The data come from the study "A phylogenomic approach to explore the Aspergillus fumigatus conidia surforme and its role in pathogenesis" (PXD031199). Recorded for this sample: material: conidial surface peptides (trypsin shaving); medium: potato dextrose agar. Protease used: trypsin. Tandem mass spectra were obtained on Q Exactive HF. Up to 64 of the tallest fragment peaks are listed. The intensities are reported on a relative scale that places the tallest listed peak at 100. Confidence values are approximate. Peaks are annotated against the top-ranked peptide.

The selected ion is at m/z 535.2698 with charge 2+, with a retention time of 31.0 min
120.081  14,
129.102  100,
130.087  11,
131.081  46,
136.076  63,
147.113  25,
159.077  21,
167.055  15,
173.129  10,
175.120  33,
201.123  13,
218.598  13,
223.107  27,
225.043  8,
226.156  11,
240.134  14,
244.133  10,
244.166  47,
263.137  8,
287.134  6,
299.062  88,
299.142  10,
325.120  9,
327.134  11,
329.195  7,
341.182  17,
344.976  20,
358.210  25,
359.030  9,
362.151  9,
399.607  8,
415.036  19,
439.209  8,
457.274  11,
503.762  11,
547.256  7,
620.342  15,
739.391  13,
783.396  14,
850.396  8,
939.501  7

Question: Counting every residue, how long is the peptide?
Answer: Peptide length = 9 residues.

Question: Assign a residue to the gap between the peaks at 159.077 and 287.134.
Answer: It works out to 128.057, which fits glutamine (Q) (residue mass 128.059).

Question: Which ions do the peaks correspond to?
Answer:
  147.113 y1 +K
  244.166 y2 +P
  358.210 y3 +N
  457.274 y4 +V
  620.342 y5 +Y
  159.077 b2 +SA
  287.134 b3 +Q
  129.102 y1-H2O
  130.087 y1-NH3
  226.156 y2-H2O
  341.182 y3-NH3
  131.081 a2
  136.076 imm(Y)

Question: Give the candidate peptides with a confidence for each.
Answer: SAQYYVNPK, almost certain, 99%

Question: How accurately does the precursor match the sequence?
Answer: Error +1.0 ppm vs. calculated m/z 535.2693.

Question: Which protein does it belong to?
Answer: Secreted beta-glucosidase sun1 (sun1, Q4WGL5, Aspergillus fumigatus), residues 311 to 319; number of other genes with the same peptide: 8.

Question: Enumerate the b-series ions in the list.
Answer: b2 and b3.